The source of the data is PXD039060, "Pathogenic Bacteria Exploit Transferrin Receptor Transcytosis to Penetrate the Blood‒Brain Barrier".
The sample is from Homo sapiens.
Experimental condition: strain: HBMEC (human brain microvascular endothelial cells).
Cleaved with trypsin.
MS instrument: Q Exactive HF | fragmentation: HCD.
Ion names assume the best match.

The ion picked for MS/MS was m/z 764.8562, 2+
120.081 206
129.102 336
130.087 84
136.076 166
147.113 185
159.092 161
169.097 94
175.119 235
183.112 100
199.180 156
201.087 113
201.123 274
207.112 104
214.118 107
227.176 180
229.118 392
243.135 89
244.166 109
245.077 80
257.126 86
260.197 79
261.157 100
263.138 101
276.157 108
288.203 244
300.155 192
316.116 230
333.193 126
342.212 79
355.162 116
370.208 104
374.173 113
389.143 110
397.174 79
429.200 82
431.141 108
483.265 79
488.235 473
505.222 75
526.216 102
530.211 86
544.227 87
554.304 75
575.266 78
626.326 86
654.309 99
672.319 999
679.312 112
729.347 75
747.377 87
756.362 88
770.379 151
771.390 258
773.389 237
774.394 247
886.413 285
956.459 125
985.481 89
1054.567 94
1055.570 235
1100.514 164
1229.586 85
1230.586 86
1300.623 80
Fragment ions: 147.113 (y1 +K) | 276.157 (y2 +E) | 488.235 (y4 +PD) | 575.266 (y5 +S) | 672.319 (y6 +P) | 771.390 (y7 +V) | 886.413 (y8 +D) | 985.481 (y9 +V) | 1100.514 (y10 +D) | 229.118 (b2 +LD) | 300.155 (b3 +A) | 429.200 (b4 +E) | 544.227 (b5 +D) | 129.102 (y1-H2O) | 130.087 (y1-NH3) | 654.309 (y6-H2O) | 526.216 (b5-H2O) | 201.123 (a2) | 316.116 (int DAE) | 397.174 (int PSPD) | 431.141 (int DAED)
Peptide matches:
1) LDAEDVDVPSPDEK: very high, 99%
Modifications: none
Formula: C64H101N15O28
Precursor mass error: +2.5 ppm
Explained intensity: 47%
Backbone bonds with an ion: 11 of 13
Protein: Microtubule-actin cross-linking factor 1, isoforms 1/2/3/4/5 (MACF1, Q9UPN3)
Residues: 271-284
Precursor neutral mass: 1527.698 Da
Specificity: one end was not made by the enzyme
Order not fixed by the main ion series: L1-D2, P11-D12